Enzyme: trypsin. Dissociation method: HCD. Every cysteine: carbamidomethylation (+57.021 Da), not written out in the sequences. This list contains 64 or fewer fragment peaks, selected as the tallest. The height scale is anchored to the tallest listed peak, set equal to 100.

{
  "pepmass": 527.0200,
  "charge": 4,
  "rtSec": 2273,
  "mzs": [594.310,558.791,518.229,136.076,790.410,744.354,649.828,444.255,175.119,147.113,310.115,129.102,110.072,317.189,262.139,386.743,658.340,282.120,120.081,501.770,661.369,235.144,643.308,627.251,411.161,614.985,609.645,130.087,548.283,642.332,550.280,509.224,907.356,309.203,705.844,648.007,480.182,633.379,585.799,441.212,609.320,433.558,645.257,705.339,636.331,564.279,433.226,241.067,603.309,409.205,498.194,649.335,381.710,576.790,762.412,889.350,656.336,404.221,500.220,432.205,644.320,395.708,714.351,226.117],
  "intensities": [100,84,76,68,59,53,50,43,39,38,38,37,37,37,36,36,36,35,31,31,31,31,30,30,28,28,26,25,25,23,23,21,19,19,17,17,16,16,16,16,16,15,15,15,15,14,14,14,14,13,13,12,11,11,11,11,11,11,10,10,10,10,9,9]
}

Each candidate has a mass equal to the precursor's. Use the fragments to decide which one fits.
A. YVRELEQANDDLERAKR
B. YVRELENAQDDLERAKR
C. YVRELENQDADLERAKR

YVRELEQANDDLERAKR, choice A. Matches (b and y ions) = 14 for A, 12 for B and 11 for C.

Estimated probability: 0.90
Assigned peaks:
m/z 594.310: y10++
m/z 558.791: y9++
m/z 136.076: imm(Y)
m/z 790.410: b6
m/z 649.828: y11-NH3++
m/z 444.255: y7++
m/z 175.119: y1
m/z 386.743: y6++
m/z 658.340: y11++
m/z 501.770: y8++
m/z 661.369: b5
m/z 235.144: a2
m/z 614.985: y15+++
m/z 548.283: b4
m/z 550.280: y9-NH3++
m/z 648.007: y16+++
m/z 585.799: y10-NH3++
m/z 649.335: y11-H2O++
m/z 762.412: a6
m/z 644.320: b16+++
m/z 395.708: b6++
m/z 714.351: y12-NH3++